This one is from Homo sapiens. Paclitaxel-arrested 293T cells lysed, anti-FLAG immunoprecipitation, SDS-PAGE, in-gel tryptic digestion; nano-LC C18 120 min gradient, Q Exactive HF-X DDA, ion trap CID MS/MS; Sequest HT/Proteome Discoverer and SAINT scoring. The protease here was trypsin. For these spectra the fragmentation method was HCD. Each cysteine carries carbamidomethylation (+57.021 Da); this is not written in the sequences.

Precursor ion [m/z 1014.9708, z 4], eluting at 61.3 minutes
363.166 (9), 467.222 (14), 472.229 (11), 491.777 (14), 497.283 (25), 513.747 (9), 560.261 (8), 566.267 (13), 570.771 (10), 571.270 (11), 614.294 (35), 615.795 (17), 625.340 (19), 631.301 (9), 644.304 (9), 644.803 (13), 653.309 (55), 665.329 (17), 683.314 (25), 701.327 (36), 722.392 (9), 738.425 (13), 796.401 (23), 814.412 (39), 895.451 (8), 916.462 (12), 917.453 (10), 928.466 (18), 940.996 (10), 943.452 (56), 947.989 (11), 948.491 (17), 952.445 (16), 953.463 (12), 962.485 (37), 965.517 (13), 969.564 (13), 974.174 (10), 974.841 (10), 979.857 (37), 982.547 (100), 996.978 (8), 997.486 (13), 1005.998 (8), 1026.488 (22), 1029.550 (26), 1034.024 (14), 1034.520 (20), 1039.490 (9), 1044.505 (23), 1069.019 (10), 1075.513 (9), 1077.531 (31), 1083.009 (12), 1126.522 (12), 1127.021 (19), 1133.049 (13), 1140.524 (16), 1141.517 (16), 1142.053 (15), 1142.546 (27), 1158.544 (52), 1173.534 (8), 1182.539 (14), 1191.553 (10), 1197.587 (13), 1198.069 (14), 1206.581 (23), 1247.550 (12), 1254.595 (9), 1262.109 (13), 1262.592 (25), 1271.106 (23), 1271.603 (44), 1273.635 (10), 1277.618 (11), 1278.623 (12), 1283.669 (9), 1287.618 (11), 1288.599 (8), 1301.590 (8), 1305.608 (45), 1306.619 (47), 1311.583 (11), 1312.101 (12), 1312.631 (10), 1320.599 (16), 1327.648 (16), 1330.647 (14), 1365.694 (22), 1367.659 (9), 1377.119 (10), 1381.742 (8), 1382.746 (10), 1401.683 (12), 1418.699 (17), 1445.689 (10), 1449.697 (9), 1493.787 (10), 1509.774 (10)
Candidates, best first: {"HESLFSLETNFLEEESGDNSSLKAS(+79.97)QDPFLQHVNK": "high, 85%", "HESLFSLETNFLEEESGDNSS(+79.97)LKASQDPFLQHVNK": "very low, 5%", "HESLFSLETNFLEEESGDNS(+79.97)SLKASQDPFLQHVNK": "very low, 5%"}
These differ only in where the modification sits.
PTMs: phosphorylation on S25 | Calculated monoisotopic mass: 4055.8426 Da | Precursor error: +2.8 ppm | Stretches of unproven order: H1-L4, G17-D18, N19-D27, P28-F29, H32-K35
Interpreted peaks, assuming the first:
* 363.166 = internal TNF
* 467.222 = b4
* 472.229 = b8²⁺
* 491.777 = y8²⁺
* 497.283 = y4
* 513.747 = b9-H2O²⁺
* 570.771 = b10-H2O²⁺
* 571.270 = b10-NH3²⁺
* 614.294 = b5
* 625.340 = y5
* 644.304 = b11-H2O²⁺
* 644.803 = b11-NH3²⁺
* 653.309 = b11²⁺
* 683.314 = b6-H2O
* 701.327 = b6
* 738.425 = y6
* 814.412 = b7
* 943.452 = b8
* 947.989 = y17-H3PO4²⁺
* 948.491 = y17-H3PO4²⁺ M+1
* 965.517 = y8-NH3
* 982.547 = y8
* 996.978 = y17²⁺
* 997.486 = y17²⁺ M+1
* 1026.488 = b9-H2O
* 1034.024 = y19-H3PO4²⁺
* 1034.520 = y19-H3PO4²⁺ M+1
* 1044.505 = b9
* 1077.531 = y20-H3PO4²⁺
* 1083.009 = y19²⁺
* 1126.522 = y20²⁺
* 1127.021 = y20²⁺ M+1
* 1140.524 = b10-H2O
* 1141.517 = b10-NH3
* 1142.053 = y21-H3PO4²⁺
* 1142.546 = y21-H3PO4²⁺ M+1
* 1158.544 = b10
* 1182.539 = y21-NH3²⁺
* 1206.581 = y22-H3PO4²⁺
* 1271.106 = y23-H3PO4²⁺
* 1271.603 = y23-H3PO4²⁺ M+1
* 1277.618 = a11
* 1278.623 = a11 M+1
* 1287.618 = b11-H2O
* 1288.599 = b11-NH3
* 1305.608 = b11
* 1306.619 = b11 M+1
* 1311.583 = y23-NH3²⁺
* 1327.648 = y24-H3PO4²⁺
* 1365.694 = y12-H3PO4
* 1401.683 = b12-NH3
* 1418.699 = b12
* 1493.787 = y13-H3PO4